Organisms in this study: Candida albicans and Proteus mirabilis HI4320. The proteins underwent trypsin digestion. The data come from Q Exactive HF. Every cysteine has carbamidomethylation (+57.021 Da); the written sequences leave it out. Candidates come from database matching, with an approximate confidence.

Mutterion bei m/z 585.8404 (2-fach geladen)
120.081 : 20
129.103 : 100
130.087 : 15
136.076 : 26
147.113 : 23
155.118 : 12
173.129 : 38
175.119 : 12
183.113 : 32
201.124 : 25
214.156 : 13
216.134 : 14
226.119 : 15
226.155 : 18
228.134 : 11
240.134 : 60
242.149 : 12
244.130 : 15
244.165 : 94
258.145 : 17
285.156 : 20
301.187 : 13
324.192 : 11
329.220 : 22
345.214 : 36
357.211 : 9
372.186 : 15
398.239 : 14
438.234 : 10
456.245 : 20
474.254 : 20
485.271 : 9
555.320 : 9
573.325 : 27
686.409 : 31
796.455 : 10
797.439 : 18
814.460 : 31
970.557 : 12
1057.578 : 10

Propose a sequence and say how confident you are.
{"LSGVQLVETPK": "99%"}

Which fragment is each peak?
129.10 → y1-18
130.09 → y1-17
147.11 → y1
173.13 → a2
183.11 → b2-18
201.12 → b2
214.16 → internal-QL-28
226.12 → internal-SGV-18
226.16 → y2-18
228.13 → internal-VQ
240.13 → b3-18
242.15 → internal-QL
244.13 → internal-SGV
244.17 → y2
258.15 → b3
285.16 → internal-GVQ
329.22 → a4
345.21 → y3
357.21 → b4
372.19 → internal-SGVQ
398.24 → internal-GVQL
456.25 → y4-18
474.25 → y4
485.27 → b5
555.32 → y5-18
573.33 → y5
686.41 → y6
796.46 → y7-18
797.44 → y7-17
814.46 → y7
970.56 → y9
1057.58 → y10

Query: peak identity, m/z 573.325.
m/z 573.325 represents y5, namely the last 5 residues (VETPK), charge 1+.

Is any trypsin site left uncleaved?
There are none.